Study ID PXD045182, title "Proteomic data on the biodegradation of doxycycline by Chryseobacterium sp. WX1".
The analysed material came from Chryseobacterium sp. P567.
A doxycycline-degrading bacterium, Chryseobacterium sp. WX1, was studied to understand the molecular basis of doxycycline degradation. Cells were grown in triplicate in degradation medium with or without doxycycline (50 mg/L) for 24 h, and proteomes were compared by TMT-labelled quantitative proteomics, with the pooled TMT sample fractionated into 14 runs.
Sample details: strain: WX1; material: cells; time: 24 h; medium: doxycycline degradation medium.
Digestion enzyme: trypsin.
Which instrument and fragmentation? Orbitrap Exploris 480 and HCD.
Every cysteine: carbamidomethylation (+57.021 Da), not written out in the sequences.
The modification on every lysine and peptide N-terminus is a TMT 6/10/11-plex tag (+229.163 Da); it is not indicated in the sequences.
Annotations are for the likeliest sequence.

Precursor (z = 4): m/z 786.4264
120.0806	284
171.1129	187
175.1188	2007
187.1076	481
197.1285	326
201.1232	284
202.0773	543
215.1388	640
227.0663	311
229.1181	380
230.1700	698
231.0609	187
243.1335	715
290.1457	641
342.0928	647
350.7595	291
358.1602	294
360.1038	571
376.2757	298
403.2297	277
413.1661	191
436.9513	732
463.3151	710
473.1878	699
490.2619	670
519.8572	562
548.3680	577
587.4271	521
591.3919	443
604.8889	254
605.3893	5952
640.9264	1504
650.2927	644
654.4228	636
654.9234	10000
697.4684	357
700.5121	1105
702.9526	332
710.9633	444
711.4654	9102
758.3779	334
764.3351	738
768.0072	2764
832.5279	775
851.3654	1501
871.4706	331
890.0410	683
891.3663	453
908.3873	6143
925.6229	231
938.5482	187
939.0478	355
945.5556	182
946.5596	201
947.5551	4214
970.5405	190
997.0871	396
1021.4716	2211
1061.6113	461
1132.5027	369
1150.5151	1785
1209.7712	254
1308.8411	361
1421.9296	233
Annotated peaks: 175.1188 [y1] | 290.1457 [y2] | 403.2297 [y3] | 490.2619 [y4] | 650.2927 [y5] | 764.3351 [y6] | 851.3654 [y7] | 908.3873 [y8] | 1021.4716 [y9] | 1150.5151 [y10] | 587.4271 [b1] | 700.5121 [b2] | 350.7595 [b2^2] | 925.6229 [b4] | 463.3151 [b4^2] | 519.8572 [b5^2] | 548.3680 [b6^2] | 1209.7712 [b7] | 605.3893 [b7^2] | 1308.8411 [b8] | 654.9234 [b8^2] | 1421.9296 [b9] | 711.4654 [b9^2] | 768.0072 [b10^2] | 832.5279 [b11^2] | 890.0410 [b12^2] | 947.5551 [b13^2] | 997.0871 [b14^2] | 1061.6113 [b15^2] | 891.3663 [y8-NH3] | 1132.5027 [y10-H2O] | 702.9526 [b9-NH3^2] | 938.5482 [b13-H2O^2] | 939.0478 [b13-NH3^2] | 171.1129 [LG internal] | 201.1232 [SI internal] | 215.1388 [IE-CO internal] | 229.1181 [VE internal] | 231.0609 [DD internal] | 243.1335 [IE internal] | 342.0928 [EDD-H2O internal] | 358.1602 [IED internal] | 360.1038 [EDD internal] | 473.1878 [IEDD internal] | 230.1700 [cleaved tag]
Call: KIPQLGNVIIEDDVEIGSNCSIDR
Confidence: confident
Molecular formula: C129[13C]8H230N34[15N]2O45S
Monoisotopic mass: 3141.6746 Da
Precursor mass error: +0.6 ppm
Backbone bonds with an ion: 22 of 23
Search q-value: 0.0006
Neutral mass: 3141.676 Da